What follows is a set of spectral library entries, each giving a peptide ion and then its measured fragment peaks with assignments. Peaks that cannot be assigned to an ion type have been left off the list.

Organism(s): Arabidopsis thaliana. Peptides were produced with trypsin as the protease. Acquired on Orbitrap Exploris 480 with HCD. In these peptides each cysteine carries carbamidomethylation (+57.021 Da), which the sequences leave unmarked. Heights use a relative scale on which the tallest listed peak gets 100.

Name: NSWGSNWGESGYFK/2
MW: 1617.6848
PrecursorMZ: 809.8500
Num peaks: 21
120.079 26 immonium F
129.101 35 y1-18
130.085 7 y1-17
136.073 36 immonium Y
147.111 16 y1
159.089 100 immonium W
174.085 17 a2
202.079 17 b2
294.176 21 y2
370.147 13 b3-18
388.156 15 b3
514.260 12 y4
601.285 17 y5
712.321 6 y6-18
730.330 9 y6
787.353 37 y7
973.430 17 y8
1087.478 10 y9
1174.505 13 y10
1231.530 35 y11
1417.603 9 y12
Match confidence: 99%

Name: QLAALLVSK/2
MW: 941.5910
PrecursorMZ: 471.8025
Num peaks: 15
129.101 55 y1-18
130.085 37 y1-17
147.112 59 y1
214.152 82 a2
216.133 48 y2-18
224.136 37 b2-18
234.142 100 y2
296.155 38 b3-17
333.210 50 y3
367.191 50 b4-17
446.292 47 y4
462.791 72 precursor-18(2+)
479.295 55 b5-18
630.410 64 y6
701.445 96 y7
Match confidence: 99%

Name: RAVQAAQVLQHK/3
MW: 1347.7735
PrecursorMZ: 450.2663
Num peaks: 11
129.101 64 y1-18
147.111 24 y1
228.137 37 b4(2+)
284.167 32 y2
327.213 30 b3
455.266 65 b4
526.304 100 b5
569.349 26 a6
597.340 46 b6
725.399 27 b7
735.401 26 y6-17
Match confidence: 99%